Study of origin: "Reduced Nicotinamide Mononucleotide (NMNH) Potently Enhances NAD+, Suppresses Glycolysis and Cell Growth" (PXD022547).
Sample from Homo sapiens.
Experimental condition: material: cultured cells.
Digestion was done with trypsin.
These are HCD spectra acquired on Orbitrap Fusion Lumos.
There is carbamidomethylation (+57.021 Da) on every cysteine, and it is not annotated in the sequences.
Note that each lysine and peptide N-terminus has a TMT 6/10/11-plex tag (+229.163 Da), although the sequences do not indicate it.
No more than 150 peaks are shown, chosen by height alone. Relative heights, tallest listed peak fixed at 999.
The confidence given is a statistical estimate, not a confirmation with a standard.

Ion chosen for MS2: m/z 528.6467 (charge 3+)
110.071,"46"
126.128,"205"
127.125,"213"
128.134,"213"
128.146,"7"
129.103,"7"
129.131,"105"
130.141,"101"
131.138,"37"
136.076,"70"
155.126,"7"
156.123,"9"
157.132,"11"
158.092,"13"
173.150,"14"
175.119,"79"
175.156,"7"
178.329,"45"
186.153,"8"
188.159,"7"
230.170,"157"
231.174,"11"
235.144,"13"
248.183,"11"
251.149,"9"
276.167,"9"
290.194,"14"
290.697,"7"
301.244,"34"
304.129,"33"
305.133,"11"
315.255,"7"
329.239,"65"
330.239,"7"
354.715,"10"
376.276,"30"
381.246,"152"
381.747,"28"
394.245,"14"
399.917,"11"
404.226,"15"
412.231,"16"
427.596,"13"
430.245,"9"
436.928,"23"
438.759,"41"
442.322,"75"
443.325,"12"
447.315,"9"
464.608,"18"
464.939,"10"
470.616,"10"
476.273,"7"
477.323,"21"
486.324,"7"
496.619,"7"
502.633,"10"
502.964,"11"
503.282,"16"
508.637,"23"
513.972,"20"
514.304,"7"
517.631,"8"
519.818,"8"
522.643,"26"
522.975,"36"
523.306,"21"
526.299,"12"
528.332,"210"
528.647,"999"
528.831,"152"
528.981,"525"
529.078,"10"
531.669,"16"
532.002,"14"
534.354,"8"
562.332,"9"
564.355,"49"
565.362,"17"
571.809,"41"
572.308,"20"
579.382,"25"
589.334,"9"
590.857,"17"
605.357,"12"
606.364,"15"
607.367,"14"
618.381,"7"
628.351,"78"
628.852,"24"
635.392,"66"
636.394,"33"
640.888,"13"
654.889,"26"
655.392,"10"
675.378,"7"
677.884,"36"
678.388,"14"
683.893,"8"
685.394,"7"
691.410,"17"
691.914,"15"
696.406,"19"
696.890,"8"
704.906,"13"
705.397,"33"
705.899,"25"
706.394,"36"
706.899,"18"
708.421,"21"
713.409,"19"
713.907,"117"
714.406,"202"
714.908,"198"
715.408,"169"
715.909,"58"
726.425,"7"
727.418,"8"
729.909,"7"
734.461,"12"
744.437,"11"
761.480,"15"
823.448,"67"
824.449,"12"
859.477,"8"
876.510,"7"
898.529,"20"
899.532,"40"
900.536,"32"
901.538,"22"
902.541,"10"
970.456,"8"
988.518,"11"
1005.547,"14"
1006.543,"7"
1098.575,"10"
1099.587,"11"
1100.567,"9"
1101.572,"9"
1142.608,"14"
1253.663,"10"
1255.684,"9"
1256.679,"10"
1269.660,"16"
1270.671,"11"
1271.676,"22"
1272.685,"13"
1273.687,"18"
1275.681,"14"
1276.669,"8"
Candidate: VLHEDKQTR (almost certain)
Monoisotopic mass: 1582.9197 Da
Share of listed intensity explained: 60%
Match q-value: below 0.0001
Source protein: Tripartite motif-containing protein 29 (TRIM29, Q14134)
Position in protein: 356-364
Organism: Homo sapiens
Explained peaks:
ion	m/z
y(1)	175.119
y(2)	276.167
y(3)	404.226
y(4)	761.480
y(4)++	381.246
y(5)	876.510
y(5)++	438.759
y(6)	1005.547
y(6)++	503.282
y(7)	1142.608
y(7)++	571.809
y(8)	1255.684
y(8)++	628.351
b(1)	329.239
b(2)	442.322
b(3)	579.382
b(3)++	290.194
b(4)	708.421
b(4)++	354.715
b(5)	823.448
b(5)++	412.231
b(6)++	590.857
b(7)++	654.889
y(1)-NH3	158.092
y(5)-NH3	859.477
y(5)-NH3++	430.245
y(6)-NH3	988.518
b(8)-H2O++	696.406
b(8)-NH3++	696.890
a(1)	301.244
prec-H2O+++	522.643
prec-NH3+++	522.975
prec+++	528.647
imm(H)	110.071
tag ion	230.170
reporter	126.128
reporter	127.125
reporter	128.134
reporter	129.131
reporter	130.141
reporter	131.138
tag ion isotope	231.174
b(3)++ isotope	290.697
b(1) isotope	330.239
y(4)++ isotope	381.747
b(2) isotope	443.325
prec-NH3+++ isotope	523.306
prec+++ isotope	528.981
y(7)++ isotope	572.308
y(8)++ isotope	628.852
b(7)++ isotope	655.392
b(5) isotope	824.449
y(6) isotope	1006.543
y(8) isotope	1256.679